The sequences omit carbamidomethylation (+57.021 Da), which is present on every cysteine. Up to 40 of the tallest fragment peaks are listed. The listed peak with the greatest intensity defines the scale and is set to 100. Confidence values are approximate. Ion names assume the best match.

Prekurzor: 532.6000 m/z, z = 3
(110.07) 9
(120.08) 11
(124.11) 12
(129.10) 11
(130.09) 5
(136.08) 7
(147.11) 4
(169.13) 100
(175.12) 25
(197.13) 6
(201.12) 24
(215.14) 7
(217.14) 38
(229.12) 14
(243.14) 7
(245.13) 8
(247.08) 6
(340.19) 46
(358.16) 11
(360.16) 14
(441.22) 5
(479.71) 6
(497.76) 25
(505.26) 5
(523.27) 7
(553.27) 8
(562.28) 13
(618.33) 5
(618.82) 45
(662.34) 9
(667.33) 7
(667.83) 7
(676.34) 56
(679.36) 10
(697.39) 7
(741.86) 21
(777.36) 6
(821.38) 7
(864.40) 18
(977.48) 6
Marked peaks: 120.08 -> imm F, 175.12 -> y1, 201.12 -> int LS, 215.14 -> int LQ[+0.9840]-CO, 217.14 -> a2, 229.12 -> int DL, 243.14 -> int LQ[+0.9840], 245.13 -> b2, 247.08 -> int MD, 340.19 -> y5++, 358.16 -> int DLQ[+0.9840], 360.16 -> b3, 441.22 -> y7++, 497.76 -> y8++, 505.26 -> int SNFR, 562.28 -> y9++, 618.82 -> y10++, 662.34 -> y5-NH3, 667.33 -> y11-H2O++, 667.83 -> y11-H2O++ isotope, 676.34 -> y11++, 679.36 -> y5, 741.86 -> y12++, 777.36 -> y6-NH3, 864.40 -> y7-NH3, 977.48 -> y8-NH3
Suggested sequence: LMDLQ[+0.9840]LSDSNFRR
Probability: 0.99
Could also be: none close
Mods: deamidation on Q5 | Elemental formula: C67H110N20O23S | Monoisotopic mass: 1594.7773 Da | Precursor error: +0.5 ppm | Backbone bonds with an ion: 8 of 12 | Protein: THO complex subunit 1 (THOC1, Q96FV9) | Location: 307-319 | Organism: Homo sapiens | Measured neutral mass: 1594.778 Da

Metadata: The sample analysed here came from Homo sapiens. The enzyme used for digestion was trypsin. The technique used to fragment the peptides was HCD.